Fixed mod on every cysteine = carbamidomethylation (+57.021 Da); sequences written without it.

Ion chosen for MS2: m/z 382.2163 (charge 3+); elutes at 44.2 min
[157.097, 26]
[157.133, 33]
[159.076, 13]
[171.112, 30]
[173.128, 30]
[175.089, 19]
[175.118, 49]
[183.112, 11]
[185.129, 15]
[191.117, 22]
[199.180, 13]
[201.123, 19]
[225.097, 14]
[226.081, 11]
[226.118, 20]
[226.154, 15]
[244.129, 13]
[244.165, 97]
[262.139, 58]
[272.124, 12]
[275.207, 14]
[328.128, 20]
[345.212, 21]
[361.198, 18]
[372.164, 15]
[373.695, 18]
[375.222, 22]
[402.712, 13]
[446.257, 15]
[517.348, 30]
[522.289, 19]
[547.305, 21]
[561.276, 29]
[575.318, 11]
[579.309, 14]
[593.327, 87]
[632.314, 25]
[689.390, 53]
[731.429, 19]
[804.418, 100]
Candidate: IAGVDGDTLKR [98%]
PTMs: none; Formula: C48H85N15O17; Error: +2.0 ppm; Bond coverage: 5 of 10; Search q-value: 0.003; Neutral mass: 1143.627 Da
Explained peaks: a2 at 157.133, y1 at 175.118, b2 at 185.129, internal-GVD at 272.124, y7²⁺ at 402.712, y4 at 517.348, y6 at 689.390, y7 at 804.418

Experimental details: Proteolysis was carried out with trypsin. Source instrument: Q Exactive.